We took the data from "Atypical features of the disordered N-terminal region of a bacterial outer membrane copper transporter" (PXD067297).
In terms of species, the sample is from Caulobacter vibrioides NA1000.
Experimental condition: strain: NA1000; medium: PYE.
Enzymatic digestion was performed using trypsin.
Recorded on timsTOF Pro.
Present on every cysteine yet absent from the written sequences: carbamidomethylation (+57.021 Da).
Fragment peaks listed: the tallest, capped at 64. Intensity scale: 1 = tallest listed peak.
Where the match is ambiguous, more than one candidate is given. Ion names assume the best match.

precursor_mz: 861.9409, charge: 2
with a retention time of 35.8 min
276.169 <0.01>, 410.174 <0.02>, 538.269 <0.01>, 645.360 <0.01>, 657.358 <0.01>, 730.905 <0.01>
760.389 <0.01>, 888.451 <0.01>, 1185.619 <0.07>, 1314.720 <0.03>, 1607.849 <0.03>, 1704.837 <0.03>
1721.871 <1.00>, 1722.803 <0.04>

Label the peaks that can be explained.
y6 645.360 | y7 760.389 | y8 888.451 | y11 1185.619 | y12 2+ 657.358 | y13 2+ 730.905 | y14 1607.849 | b3 410.174 | b4 538.269

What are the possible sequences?
DFFKPTVQDGNSVLR, firm

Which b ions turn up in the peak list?
b3 and b4.

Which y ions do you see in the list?
y6, y7, y8, y11, y12, y13 and y14.